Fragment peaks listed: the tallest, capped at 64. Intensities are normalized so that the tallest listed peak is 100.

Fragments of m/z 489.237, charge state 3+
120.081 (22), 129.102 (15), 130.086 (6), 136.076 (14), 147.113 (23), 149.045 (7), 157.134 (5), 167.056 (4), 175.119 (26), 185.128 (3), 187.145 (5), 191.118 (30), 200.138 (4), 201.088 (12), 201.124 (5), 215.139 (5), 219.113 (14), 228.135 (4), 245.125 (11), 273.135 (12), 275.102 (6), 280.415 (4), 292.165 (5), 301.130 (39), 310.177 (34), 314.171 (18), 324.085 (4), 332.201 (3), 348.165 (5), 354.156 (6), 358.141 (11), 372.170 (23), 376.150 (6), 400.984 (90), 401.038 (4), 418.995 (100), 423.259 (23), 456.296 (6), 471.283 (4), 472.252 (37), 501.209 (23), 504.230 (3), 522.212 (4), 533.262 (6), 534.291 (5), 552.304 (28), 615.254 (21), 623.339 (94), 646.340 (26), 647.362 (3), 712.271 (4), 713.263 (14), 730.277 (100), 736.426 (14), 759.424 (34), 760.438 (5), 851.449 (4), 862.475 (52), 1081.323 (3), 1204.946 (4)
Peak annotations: {"y1+ +K": 147.113, "y2+ +Y": 310.177, "y3+ +L": 423.259, "y4+ +E": 552.304, "y5+ +A": 623.339, "y6+ +L": 736.426, "y7+ +D": 851.449, "b2+ +HY": 301.130, "b3+ +A": 372.170, "b4+ +E": 501.209, "b5+ +N": 615.254, "b6+ +D": 730.277, "y1-H2O+": 129.102, "y1-NH3+": 130.086, "y2-H2O+": 292.165, "y4-H2O+": 534.291, "b3-H2O+": 354.156, "b6-H2O+": 712.271, "b6-NH3+": 713.263, "a2+": 273.135, "int(LA-CO)": 157.134, "int(LA)": 185.128, "int(AE)": 201.088, "int(LAE)": 314.171, "immonium Y": 136.076}
Potential peptides:
  HYAENDLAELYK - 0.99
Mods: none
Chemical formula: C66H96N16O22
Share of listed intensity explained: 49%
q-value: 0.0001
Measured neutral mass: 1464.689 Da

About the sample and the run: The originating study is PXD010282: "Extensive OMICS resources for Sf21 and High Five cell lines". The study's record names Spodoptera frugiperda and Trichoplusia ni. Sample details: strain: High Five; material: cells; extract: tryptic peptides, high pH reversed-phase prefractionated; method: MaxQuant Andromeda peak list, HCD FTMS. The sample was digested using trypsin. Peaks come from MaxQuant's processed lists, in which most multiply charged fragments are given as 1+.